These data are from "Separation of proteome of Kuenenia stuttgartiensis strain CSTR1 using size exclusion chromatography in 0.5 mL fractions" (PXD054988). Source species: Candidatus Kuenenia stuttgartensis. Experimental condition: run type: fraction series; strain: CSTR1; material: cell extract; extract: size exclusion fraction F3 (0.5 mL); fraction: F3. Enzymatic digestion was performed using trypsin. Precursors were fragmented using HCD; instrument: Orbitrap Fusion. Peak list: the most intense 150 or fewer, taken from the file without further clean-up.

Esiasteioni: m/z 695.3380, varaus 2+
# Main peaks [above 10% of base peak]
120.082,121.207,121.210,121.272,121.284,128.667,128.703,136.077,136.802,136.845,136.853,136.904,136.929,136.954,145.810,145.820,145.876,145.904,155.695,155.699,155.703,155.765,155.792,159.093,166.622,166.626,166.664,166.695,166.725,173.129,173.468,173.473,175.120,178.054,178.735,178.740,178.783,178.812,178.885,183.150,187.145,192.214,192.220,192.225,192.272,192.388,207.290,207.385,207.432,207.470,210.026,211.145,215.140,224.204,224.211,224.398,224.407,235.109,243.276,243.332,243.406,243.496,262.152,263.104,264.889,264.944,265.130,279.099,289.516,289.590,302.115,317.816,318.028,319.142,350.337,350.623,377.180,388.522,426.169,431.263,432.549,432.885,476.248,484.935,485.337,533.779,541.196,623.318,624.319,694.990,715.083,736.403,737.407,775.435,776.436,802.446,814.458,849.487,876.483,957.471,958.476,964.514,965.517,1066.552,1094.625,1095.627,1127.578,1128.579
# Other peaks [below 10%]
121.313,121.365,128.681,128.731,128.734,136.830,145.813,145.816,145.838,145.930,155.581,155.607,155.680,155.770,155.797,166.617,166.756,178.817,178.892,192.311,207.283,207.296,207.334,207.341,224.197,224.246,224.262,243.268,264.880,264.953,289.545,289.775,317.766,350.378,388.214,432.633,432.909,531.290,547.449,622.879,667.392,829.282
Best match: DFYDILFVDSR
Probability correct: 0.99
Calculated mass: 1388.6612 Da
Mass error: +0.2 ppm
Bonds covered: 9 of 10
Organism: Kuenenia stuttgartiensis
Precursor neutral mass: 1388.661 Da
Peak identities: 120.082 (imm(F)) | 136.077 (imm(Y)) | 175.120 (y1) | 235.109 (a2) | 262.152 (y2) | 263.104 (b2) | 377.180 (y3) | 426.169 (b3) | 476.248 (y4) | 541.196 (b4) | 623.318 (y5) | 624.319 (y5+i) | 736.403 (y6) | 737.407 (y6+i) | 849.487 (y7) | 964.514 (y8) | 965.517 (y8+i) | 1127.578 (y9) | 1128.579 (y9+i)
Probably co-isolated: IGTPVRDLLEITGTSVGLNK, 3+, precursor 695.06. Ions: 431.263 (y4) | 775.435 (y8) | 876.483 (y9) | 1094.625 (b10)